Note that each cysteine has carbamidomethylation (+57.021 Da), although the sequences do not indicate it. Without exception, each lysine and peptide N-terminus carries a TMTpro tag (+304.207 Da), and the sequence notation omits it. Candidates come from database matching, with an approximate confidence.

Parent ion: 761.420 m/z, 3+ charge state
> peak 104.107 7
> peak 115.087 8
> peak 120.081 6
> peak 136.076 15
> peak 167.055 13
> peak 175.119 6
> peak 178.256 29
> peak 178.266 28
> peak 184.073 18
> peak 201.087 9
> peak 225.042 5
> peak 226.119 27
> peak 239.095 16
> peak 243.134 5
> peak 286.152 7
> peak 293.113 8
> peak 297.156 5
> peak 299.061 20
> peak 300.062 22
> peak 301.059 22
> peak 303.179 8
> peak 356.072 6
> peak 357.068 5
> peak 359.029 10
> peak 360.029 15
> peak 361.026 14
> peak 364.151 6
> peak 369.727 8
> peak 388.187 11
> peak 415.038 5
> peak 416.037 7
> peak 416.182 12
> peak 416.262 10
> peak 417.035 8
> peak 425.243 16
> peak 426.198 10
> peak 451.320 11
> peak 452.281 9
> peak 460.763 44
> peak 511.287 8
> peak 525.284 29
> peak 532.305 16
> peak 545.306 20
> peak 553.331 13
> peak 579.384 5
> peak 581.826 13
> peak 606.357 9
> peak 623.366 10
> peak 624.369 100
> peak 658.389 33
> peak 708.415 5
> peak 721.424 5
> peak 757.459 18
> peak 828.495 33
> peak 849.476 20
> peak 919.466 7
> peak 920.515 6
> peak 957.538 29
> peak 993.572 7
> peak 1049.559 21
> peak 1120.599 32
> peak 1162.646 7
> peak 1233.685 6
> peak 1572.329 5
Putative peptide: FTAPQAELYEAVLEIQR
Probability correct: 99%
Modifications: only the fixed ones
Explained intensity: 51%
Bonds covered: 16 of 16
Residues whose order the peaks leave open: none
Annotated peaks:
y1 175.119
y2 303.179
y3 416.262
y4 545.306
y5 658.389
y6 757.459
y7 828.495
y8 957.538
y9 1120.599
y10 1233.685
b1 452.281
b2 553.331
b3 624.369
b4 721.424
b5 849.476
b6 920.515
b7 1049.559
b8 1162.646
y2-17 286.152
b3-18 606.357
internal-AE 201.087
internal-PQ 226.119
internal-EL 243.134
internal-YE 293.113
internal-APQ 297.156
internal-YEA 364.151
internal-PQAE 426.198
imm(F) 120.081
imm(Y) 136.076

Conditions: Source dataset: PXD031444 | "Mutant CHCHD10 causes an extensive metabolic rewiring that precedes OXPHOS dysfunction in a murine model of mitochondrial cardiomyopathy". The sample was prepared from Mus musculus. The study asks how mutant CHCHD10 drives metabolic rewiring and the mitochondrial integrated stress response in the heart before bioenergetic failure. Heart tissue from CHCHD10 knock-in mutant mice and wild-type controls was profiled by proteomics. Sample conditions: material: heart. Enzymatic digestion was performed using trypsin. Data were collected with HCD fragmentation on Orbitrap Fusion Lumos.